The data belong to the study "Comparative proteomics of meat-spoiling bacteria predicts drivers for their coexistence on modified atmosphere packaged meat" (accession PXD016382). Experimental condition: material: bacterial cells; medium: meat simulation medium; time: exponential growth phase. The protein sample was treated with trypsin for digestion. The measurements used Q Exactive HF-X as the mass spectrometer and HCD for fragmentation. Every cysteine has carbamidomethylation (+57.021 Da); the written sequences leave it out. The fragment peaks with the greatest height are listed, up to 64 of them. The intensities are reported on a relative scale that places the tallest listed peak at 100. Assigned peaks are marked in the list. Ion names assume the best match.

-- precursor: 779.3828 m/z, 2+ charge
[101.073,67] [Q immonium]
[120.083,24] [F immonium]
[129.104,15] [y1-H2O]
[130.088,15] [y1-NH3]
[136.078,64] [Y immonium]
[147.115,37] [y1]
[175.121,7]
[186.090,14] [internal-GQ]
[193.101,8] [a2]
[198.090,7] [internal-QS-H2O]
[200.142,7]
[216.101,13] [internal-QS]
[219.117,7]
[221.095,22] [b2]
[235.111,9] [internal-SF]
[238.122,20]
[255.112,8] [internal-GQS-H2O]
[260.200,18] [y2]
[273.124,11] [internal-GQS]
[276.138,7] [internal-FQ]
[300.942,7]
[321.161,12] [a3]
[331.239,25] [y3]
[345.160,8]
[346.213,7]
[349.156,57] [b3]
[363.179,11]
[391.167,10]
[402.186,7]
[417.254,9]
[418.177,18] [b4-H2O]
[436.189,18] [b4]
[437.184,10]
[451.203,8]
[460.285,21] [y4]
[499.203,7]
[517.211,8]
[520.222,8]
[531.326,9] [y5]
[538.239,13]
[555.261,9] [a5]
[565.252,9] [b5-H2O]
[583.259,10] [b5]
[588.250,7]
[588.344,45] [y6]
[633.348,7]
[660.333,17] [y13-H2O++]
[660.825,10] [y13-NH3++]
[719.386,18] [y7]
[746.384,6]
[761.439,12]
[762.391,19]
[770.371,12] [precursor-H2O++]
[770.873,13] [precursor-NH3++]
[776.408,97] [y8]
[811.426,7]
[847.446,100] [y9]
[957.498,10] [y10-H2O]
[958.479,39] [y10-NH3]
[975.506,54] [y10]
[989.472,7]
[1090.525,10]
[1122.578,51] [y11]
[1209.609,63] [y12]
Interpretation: YGQSFQAGMGAEAIK
Reliability: 0.99
Mods: none | Molecular formula: C68H104N18O22S | Calculated monoisotopic mass: 1556.7293 Da | Precursor mass error: +13.9 ppm | Backbone bonds with an ion: 13 of 14 | Observed mass: 1556.751 Da